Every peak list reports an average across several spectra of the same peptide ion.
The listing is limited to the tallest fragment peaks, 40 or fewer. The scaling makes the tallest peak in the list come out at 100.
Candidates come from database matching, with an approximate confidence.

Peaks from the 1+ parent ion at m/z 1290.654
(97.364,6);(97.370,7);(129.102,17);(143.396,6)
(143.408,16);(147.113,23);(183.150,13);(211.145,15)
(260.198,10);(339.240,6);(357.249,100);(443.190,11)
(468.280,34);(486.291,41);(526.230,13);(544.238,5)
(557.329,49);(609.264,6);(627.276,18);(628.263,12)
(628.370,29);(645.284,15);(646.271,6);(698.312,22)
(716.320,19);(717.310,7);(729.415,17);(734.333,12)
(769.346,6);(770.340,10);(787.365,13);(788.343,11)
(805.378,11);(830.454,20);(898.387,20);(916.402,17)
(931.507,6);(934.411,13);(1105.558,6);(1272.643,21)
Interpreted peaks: [(147.113, "y1+ +K"), (260.198, "y2+ +L"), (357.249, "y3+ +P"), (486.291, "y4+ +E"), (557.329, "y5+ +A"), (628.370, "y6+ +A"), (729.415, "y7+ +T"), (830.454, "y8+ +T"), (931.507, "y9+ +T"), (1105.558, "y11+ +SS"), (734.333, "b8+"), (805.378, "b9+ +A"), (934.411, "b10+ +E"), (129.102, "y1-H2O+"), (339.240, "y3-H2O+"), (468.280, "y4-H2O+"), (544.238, "b6-H2O+"), (645.284, "b7-H2O+"), (646.271, "b7-NH3+"), (716.320, "b8-H2O+"), (717.310, "b8-NH3+"), (787.365, "b9-H2O+"), (788.343, "b9-NH3+"), (916.402, "b10-H2O+"), (1272.643, "prec-H2O+"), (183.150, "internal PL-CO"), (211.145, "internal PL")]
Proposed peptide: ANSSTTTAAEPLK (prob. 0.99)
Modified residues: none | Calculated monoisotopic mass: 1289.6463 Da | Share of listed intensity explained: 78% | Bond coverage: 10 of 12 | Species: Escherichia coli

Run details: The sample analysed here came from Escherichia coli. Fragmentation by HCD.